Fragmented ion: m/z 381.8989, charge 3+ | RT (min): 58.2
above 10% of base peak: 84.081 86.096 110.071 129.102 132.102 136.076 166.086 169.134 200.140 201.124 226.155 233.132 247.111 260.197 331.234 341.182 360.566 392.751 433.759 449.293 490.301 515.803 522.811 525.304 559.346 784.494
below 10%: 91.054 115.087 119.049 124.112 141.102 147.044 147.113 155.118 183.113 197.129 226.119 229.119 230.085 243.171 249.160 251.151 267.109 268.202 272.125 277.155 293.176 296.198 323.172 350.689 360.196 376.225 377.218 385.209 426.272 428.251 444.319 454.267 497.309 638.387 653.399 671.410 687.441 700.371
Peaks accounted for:
mz,ion
132.102,y1
260.197,y2
331.234,y3
444.319,y4
559.346,y5
687.441,y6
784.494,y7
392.751,y7 2+
449.293,y8 2+
522.811,y9 2+
247.111,b2
360.196,b3
293.176,b5 2+
700.371,b6
350.689,b6 2+
243.171,y2-NH3
183.113,b2-CH4SO
296.198,b3-CH4SO
360.566,parent-CH4SO 3+
376.225,parent-NH3 3+
341.182,int PKD
428.251,int KDIA
454.267,int LPKD
525.304,int PKDIA
653.399,int PKDIAK
84.081,immonium K-NH3
86.096,immonium L/I
Shortlist: {"VM[Oxidation]LPKDIAKL": 0.99}
Modifications: oxidation on M2 | Formula: C52H94N12O14S | Intensity explained: 48% | Backbone bonds with an ion: 9 of 9 | Species: Homo sapiens | Stretches of unproven order: none

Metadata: Biological source: Homo sapiens. The study characterises the HLA class I immunopeptidome of an Ewing sarcoma cell line expressing HLA-A*02:01 to find presented epitopes of the tumour-associated antigen LOXHD1. Cells were analysed before and after interferon gamma exposure, and the eluted peptides were fractionated into pools before LC-MS. Keep in mind that nobody digested this sample with a protease before measuring it. Precursors were fragmented using HCD; instrument: Orbitrap Fusion.